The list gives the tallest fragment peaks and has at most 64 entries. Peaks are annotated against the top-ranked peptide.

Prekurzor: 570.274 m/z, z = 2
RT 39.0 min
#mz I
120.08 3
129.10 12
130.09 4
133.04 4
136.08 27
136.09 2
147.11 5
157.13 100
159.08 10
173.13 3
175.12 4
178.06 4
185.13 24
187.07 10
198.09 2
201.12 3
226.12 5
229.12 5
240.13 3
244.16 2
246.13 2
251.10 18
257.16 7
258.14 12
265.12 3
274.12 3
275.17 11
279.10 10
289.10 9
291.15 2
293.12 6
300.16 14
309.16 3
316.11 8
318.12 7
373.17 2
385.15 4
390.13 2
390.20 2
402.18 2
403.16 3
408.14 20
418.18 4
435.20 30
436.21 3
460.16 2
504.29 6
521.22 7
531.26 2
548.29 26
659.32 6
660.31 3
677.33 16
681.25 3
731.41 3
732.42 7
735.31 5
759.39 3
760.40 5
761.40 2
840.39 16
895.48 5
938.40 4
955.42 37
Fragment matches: 129.10 is y1-H2O | 130.09 is y1-NH3 | 133.04 is C(cam) immonium | 136.08 is Y immonium | 147.11 is y1 | 157.13 is a2 | 185.13 is b2 | 201.12 is internal-LD-CO | 229.12 is internal-LD | 246.13 is internal-LC[Carbamidomethyl]-CO | 251.10 is internal-DY-CO | 257.16 is y2-H2O | 258.14 is y2-NH3 | 265.12 is internal-YE-CO | 274.12 is internal-LC[Carbamidomethyl] | 275.17 is y2 | 279.10 is internal-DY | 289.10 is internal-C[Carbamidomethyl]Q | 293.12 is internal-YE | 300.16 is b3 | 385.15 is internal-ELC[Carbamidomethyl]-H2O | 390.13 is internal-DYE-H2O | 402.18 is internal-LC[Carbamidomethyl]Q | 403.16 is internal-ELC[Carbamidomethyl] | 408.14 is internal-DYE | 418.18 is y3-NH3 | 435.20 is y3 | 521.22 is internal-LDYE | 531.26 is y4-NH3 | 548.29 is y4 | 659.32 is y5-H2O | 660.31 is y5-NH3 | 677.33 is y5 | 840.39 is y6 | 955.42 is y7
Interpretation: ALDYELC[Carbamidomethyl]QK - confident, 99%
Matched intensity: 79%
Bond coverage: 7 of 8
From protein: Protocadherin Fat 4 (FAT4, Q6V0I7)
Location: 3151-3159
Neutral mass: 1138.533 Da
Order not shown by the fragments: A1-L2

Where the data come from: Taxonomy: Homo sapiens. Sample details: material: urine; method: Orbitrap Exploris 480, FAIMS 3 compensation voltages, 180 min gradient. Protein digestion was performed with trypsin. The technique used to fragment the peptides was HCD.